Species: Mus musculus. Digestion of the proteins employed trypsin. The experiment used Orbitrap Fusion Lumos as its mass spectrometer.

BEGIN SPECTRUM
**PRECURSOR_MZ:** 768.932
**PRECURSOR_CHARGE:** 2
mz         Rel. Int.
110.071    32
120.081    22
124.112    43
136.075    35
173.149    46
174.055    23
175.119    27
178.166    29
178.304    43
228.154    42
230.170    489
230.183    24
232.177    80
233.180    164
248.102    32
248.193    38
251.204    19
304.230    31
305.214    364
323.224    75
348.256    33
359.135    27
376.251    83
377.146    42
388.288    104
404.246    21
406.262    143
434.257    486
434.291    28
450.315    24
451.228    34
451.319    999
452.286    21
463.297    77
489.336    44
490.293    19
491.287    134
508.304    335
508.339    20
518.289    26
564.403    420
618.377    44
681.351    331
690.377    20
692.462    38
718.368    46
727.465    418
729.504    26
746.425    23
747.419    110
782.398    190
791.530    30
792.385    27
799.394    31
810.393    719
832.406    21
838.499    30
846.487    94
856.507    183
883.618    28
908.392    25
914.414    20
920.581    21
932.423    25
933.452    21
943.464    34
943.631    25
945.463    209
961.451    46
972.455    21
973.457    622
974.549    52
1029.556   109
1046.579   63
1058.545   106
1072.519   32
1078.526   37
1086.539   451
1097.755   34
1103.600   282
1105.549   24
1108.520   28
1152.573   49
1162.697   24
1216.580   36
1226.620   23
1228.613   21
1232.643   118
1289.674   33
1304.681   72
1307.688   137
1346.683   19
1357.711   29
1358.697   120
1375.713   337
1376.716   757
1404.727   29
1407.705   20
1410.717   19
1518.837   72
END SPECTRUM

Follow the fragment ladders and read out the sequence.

The 2+ precursor ion, m/z 768.932, has neutral mass 1535.849 Da.

y series, read from the C-terminus, beginning at water plus a proton (19.018):
y1 451.319: +432.301 = K(+304.21)
y2 564.403: +113.084 = L/I
y3 727.465: +163.062 = Y
y4 856.507: +129.042 = E
y5 1046.579: +190.072 = W(+3.99)
y6 1103.600: +57.021 = G
Going from the last y ion to the whole peptide (MH+): 433.26 = E with the terminal +304.21

The b series is read from the N-terminus and starts from a proton (1.007):
b1 434.257: +433.250 = E with the terminal +304.21
b(n) 681.351: +247.094 = a stretch that the mass alone does not identify
b(n) 810.393: +129.042 = E
b(n) 973.457: +163.064 = Y
b(n) 1086.539: +113.082 = L/I
From the last b ion to the whole peptide (MH+ - H2O): 432.31 = K(+304.21)

The peptide (+304.21)-EGW(+3.99)EYLK(+304.21) is the match, with a theoretical mass of 1535.848 Da. These steps cannot tell L from I.

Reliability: 90%
Identified fragments:
* 451.319 = y1
* 564.403 = y2
* 727.465 = y3
* 856.507 = y4
* 1046.579 = y5
* 1103.600 = y6
* 434.257 = b1
* 681.351 = b3
* 810.393 = b4
* 973.457 = b5
* 1086.539 = b6
* 434.291 = y1-NH3
* 838.499 = y4-H2O
* 1029.556 = y5-NH3
* 792.385 = b4-H2O
* 406.262 = a1
* 782.398 = a4
* 945.463 = a5
* 1058.545 = a6
* 248.102 = int. GW(+3.99)
* 359.135 = int. GW(+3.99)E-H2O
* 377.146 = int. GW(+3.99)E
* 136.075 = immonium Y
* 305.214 = cleaved tag